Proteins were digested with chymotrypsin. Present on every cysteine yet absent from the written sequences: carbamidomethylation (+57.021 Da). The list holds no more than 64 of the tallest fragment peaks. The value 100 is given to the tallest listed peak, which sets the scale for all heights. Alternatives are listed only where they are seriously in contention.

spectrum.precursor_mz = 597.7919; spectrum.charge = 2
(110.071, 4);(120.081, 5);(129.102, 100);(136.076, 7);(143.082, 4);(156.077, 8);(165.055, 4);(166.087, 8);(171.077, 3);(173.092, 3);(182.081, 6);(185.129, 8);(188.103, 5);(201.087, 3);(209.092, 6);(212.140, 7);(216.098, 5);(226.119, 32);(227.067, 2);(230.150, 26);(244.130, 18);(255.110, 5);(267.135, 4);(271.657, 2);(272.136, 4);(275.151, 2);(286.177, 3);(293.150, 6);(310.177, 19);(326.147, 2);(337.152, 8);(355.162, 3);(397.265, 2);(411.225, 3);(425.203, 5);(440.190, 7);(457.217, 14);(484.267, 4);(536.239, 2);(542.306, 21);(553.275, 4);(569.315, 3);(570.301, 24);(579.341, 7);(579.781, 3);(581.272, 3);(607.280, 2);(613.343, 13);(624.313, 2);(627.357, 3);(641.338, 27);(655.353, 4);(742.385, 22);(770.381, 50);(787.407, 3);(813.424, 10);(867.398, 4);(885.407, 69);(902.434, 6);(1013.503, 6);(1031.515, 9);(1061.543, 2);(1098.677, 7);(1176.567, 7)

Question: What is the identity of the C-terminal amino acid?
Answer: Tyrosine, written Y.

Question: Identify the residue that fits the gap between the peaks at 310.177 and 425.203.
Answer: The residue mass of aspartate (D) is 115.027, which matches the gap of 115.026.

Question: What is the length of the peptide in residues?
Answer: Its length is 10 residues.

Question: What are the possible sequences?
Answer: DRANIAEDKY, very strong

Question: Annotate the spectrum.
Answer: imm Y = 136.08, y1 = 182.08, b2-NH3 = 255.11, b2 = 272.14, y2-NH3 = 293.15, y2 = 310.18, b3-NH3 = 326.15, y3 = 425.20, b4-NH3 = 440.19, b4 = 457.22, y4-H2O = 536.24, a5 = 542.31, b5-NH3 = 553.28, b5 = 570.30, a6 = 613.34, b6-NH3 = 624.31, b6 = 641.34, a7 = 742.39, b7 = 770.38, b8-H2O = 867.40, b8 = 885.41, b9 = 1013.50, y9-H2O = 1061.54

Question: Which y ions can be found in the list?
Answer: y1, y2 and y3.

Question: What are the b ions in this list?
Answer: b2, b4, b5, b6, b7, b8 and b9.